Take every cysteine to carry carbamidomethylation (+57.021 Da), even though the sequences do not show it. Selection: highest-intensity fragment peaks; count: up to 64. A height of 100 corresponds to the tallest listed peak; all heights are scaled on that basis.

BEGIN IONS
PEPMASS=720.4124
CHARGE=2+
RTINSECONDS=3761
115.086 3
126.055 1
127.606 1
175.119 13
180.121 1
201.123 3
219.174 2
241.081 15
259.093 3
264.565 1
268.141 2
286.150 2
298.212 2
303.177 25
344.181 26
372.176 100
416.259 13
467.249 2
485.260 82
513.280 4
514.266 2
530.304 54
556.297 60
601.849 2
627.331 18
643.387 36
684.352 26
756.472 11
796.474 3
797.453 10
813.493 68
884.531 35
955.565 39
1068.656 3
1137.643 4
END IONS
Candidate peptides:
1. [Acetyl]-TDLLAAGLLNLQR | firm, 99%
Modifications: acetylation on the N-terminus
Molecular formula: C63H110N18O20
Error: -2.9 ppm
Protein: Pleckstrin homology domain-containing family G member 6 (PLEKHG6, Q3KR16)
Precursor neutral mass: 1438.810 Da
Fragment assignments: 175.119: y1, 241.081: b2-H2O, 259.093: b2, 286.150: y2-NH3, 298.212: int(LLA), 303.177: y2, 344.181: a3, 372.176: b3, 416.259: y3, 467.249: b4-H2O, 485.260: b4, 513.280: y4-NH3, 530.304: y4, 556.297: b5, 627.331: b6, 643.387: y5, 684.352: b7, 756.472: y6, 796.474: y7-NH3, 813.493: y7, 884.531: y8, 955.565: y9, 1068.656: y10, 1137.643: b11

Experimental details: The sample derives from Homo sapiens. The experiment used HCD for fragmentation.